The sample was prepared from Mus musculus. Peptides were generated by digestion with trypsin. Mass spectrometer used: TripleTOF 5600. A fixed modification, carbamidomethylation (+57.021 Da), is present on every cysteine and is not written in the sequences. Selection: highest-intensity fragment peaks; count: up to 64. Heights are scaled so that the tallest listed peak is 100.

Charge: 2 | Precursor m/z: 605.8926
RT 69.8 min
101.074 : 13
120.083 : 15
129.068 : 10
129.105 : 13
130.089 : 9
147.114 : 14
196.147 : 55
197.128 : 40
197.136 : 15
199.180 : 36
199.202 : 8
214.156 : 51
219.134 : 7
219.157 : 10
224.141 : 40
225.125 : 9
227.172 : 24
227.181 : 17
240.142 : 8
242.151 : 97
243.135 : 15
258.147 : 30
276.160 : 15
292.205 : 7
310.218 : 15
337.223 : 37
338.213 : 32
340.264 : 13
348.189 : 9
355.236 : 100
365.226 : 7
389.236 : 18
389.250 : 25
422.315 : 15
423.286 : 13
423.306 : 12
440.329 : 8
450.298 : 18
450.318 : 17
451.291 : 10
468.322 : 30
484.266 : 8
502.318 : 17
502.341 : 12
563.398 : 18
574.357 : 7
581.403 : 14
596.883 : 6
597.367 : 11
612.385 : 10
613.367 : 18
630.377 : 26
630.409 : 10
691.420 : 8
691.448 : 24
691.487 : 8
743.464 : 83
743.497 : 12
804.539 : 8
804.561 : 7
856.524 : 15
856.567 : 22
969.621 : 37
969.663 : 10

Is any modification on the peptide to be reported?
No reportable modification.

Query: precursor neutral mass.
Multiplying (m/z − 1.00728) by 2 gives a neutral mass of 1209.771 Da.

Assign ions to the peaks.
147.114 (y1); 214.156 (a2); 224.141 (b2-H2O); 225.125 (b2-NH3); 242.151 (b2); 243.135 (internal LE); 258.147 (y2-H2O); 276.160 (y2); 337.223 (b3-H2O); 338.213 (b3-NH3); 355.236 (b3); 389.236 (y3); 451.291 (b4-NH3); 468.322 (b4); 502.318 (y4); 563.398 (b5-H2O); 581.403 (b5); 596.883 (prec-H2O^2); 613.367 (y5-NH3); 630.377 (y5); 691.448 (b6-H2O); 743.464 (y6); 804.539 (b7-H2O); 856.567 (y7); 969.621 (y8)

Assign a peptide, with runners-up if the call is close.
QLLILQLLEK - secure

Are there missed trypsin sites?
There are none.

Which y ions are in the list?
y1, y2, y3, y4, y5, y6, y7 and y8.

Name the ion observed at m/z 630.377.
The peak at m/z 630.377 is assigned to y5, which represents the last 5 residues (QLLEK), charge 1+.

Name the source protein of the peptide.
Myocardial zonula adherens protein (Myzap, Q3UIJ9), residues 385 to 394.